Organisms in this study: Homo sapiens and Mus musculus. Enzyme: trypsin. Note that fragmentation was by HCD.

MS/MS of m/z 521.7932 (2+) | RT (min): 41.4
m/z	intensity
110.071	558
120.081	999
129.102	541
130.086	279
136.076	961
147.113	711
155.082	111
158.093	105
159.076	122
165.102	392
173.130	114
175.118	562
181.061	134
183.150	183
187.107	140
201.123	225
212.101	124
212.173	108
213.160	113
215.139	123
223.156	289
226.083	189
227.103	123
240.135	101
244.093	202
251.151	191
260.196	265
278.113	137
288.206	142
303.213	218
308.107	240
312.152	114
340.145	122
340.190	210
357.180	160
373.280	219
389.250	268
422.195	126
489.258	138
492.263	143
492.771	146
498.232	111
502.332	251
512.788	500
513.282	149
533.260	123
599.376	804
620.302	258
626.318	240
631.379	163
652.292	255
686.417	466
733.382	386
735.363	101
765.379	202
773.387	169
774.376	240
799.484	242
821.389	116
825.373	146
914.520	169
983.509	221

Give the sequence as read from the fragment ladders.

Neutral precursor mass: 1041.572 Da, from m/z 521.7932 at charge 2+.

Stepping through the y ions from the C-terminus, beginning from water plus a proton (19.018):
y1 147.113: +128.095 = K
y2 260.196: +113.083 = L/I
y3 373.280: +113.084 = L/I
y4 502.332: +129.052 = E
y5 599.376: +97.044 = P
y6 686.417: +87.041 = S
y7 799.484: +113.067 = L/I
y8 914.520: +115.036 = D
From the last y ion to the whole peptide (MH+): 128.06 = Q

b series, N-terminal residue first, counted from a proton (1.007):
b2 244.093: +243.086 = a gap that could be D + Q, or E + N, or G + W
b3 357.180: +113.087 = L/I

Matched to QDLSPELLK, 1041.571 Da calc. Note that the steps do not separate L from I.

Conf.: near certain
Fragment ions: [(599.376, "y5+"), (147.113, "y1+"), (129.102, "y1-H2O+"), (512.788, "parent-H2O++"), (686.417, "y6+"), (130.086, "y1-NH3+"), (260.196, "y2+"), (652.292, "b6-H2O+"), (502.332, "y4+"), (799.484, "y7+"), (373.280, "y3+"), (340.190, "internal-PEL"), (765.379, "b7-H2O+"), (244.093, "b2+"), (226.083, "b2-H2O+"), (914.520, "y8+"), (357.180, "b3+"), (513.282, "parent-NH3++"), (340.145, "b3-NH3+")]